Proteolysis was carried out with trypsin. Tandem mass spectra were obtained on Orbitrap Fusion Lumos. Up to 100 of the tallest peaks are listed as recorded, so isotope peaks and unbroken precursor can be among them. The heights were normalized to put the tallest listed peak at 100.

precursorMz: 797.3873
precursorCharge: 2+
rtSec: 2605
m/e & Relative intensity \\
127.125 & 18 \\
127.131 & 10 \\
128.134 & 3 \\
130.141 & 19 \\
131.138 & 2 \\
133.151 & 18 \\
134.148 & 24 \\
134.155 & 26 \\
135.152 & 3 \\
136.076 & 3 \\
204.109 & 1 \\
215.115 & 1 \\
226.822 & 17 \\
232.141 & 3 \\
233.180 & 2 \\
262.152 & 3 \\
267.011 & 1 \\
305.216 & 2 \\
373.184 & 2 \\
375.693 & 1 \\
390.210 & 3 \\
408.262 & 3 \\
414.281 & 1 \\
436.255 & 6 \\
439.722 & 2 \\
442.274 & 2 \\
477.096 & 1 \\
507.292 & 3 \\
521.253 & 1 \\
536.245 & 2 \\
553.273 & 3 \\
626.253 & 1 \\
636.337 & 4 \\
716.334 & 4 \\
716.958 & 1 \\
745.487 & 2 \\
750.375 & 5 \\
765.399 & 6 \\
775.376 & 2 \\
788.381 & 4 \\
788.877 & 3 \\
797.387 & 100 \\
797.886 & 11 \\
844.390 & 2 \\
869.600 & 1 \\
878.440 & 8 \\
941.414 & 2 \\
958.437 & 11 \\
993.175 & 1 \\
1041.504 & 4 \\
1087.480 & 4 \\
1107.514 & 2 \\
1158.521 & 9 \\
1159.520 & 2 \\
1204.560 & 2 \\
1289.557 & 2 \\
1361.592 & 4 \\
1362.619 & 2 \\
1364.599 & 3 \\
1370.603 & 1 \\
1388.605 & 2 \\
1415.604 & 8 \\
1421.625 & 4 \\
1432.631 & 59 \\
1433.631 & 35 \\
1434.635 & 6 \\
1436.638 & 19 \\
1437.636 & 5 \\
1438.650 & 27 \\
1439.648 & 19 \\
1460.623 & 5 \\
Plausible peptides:
- [+304.2071]-MAENQYYGTGR, 99%
Theoretical neutral mass: 1592.7578 Da
Mass error: +1.4 ppm
Intensity explained: 57%
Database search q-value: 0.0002
Peak identities:
127.125 reporter
127.131 reporter
128.134 reporter
130.141 reporter
131.138 reporter
133.151 reporter
134.148 reporter
134.155 reporter
135.152 reporter
136.076 imm Y
215.115 y2-NH3
232.141 y2
305.216 whole tag
373.184 y4-NH3
390.210 y4
408.262 a1
436.255 b1
507.292 b2
536.245 y5-NH3
553.273 y5
636.337 b3
716.334 y6
750.375 b4
788.381 prec-H2O 2+
788.877 prec-H2O 2+ M+1
797.387 prec 2+
797.886 prec 2+ M+1
844.390 y7
878.440 b5
941.414 y8-NH3
958.437 y8
1041.504 b6
1087.480 y9
1158.521 y10
1159.520 y10 M+1
1204.560 b7
1362.619 b9